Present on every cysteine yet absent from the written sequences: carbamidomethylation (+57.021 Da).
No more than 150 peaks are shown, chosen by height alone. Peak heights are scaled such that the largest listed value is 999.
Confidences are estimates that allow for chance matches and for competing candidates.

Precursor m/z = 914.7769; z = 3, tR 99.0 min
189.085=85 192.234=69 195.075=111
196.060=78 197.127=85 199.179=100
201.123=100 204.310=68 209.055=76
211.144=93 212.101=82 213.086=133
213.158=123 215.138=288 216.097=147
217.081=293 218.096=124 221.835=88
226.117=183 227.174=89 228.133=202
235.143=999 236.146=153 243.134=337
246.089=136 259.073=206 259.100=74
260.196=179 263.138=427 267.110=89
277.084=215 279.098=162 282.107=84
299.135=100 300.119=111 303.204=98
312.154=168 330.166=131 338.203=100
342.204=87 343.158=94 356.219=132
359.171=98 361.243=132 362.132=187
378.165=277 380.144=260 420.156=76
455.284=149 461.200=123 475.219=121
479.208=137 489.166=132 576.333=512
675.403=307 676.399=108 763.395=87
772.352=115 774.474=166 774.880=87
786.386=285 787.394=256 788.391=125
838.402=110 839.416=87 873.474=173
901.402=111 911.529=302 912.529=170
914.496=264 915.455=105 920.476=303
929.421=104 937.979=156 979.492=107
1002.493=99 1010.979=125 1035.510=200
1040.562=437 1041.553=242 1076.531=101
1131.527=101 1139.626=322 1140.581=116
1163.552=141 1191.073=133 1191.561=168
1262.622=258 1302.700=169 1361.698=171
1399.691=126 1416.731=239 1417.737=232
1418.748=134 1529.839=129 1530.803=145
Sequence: VYDTLEM[Oxidation]ETNLNYVEHVVSQTLK selected as M+1
Estimated confidence: 45%
Not ruled out: VYDTLEM[Oxidation]ETN[Deamidated]LNYVEHVVSQTLK - 35%; VYDTLEM[Oxidation]ETNLN[Deamidated]YVEHVVSQTLK - 10%
Source protein: Putative Deoxyhypusine synthase (NITMOv2_4302, A0A0K2GII3); Location: 131-153; Protein's organism: Nitrospira moscoviensis
Annotation, assuming the first: {"235.143": "a2", "236.146": "a2 iso1", "260.196": "y2", "263.138": "b2", "312.154": "internal DTL-H2O", "330.166": "internal DTL", "338.203": "y6 2+", "361.243": "y3", "362.132": "internal YDT-H2O", "378.165": "b3", "380.144": "internal YDT", "461.200": "b4-H2O", "479.208": "b4", "576.333": "y5", "675.403": "y6", "774.474": "y7", "911.529": "y8", "912.529": "y8 iso1", "1002.493": "y17-NH3 2+", "1040.562": "y9", "1139.626": "y10", "1302.700": "y11", "1416.731": "y12", "1417.737": "y12 iso1", "1418.748": "y12 iso2", "1529.839": "y13"}

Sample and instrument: The sample comes from Nitrospira moscoviensis. Experimental condition: run type: fraction series; strain: M-1; genome: NZ_CP011801.1; material: cells; medium: NOB mineral salts medium with nitrite; setting: membrane bioreactor, steady state; extract: soluble protein fraction, high pH reversed-phase fractionated; fraction: high pH fraction 6. Proteins were digested with trypsin. Spectra were acquired on Q Exactive.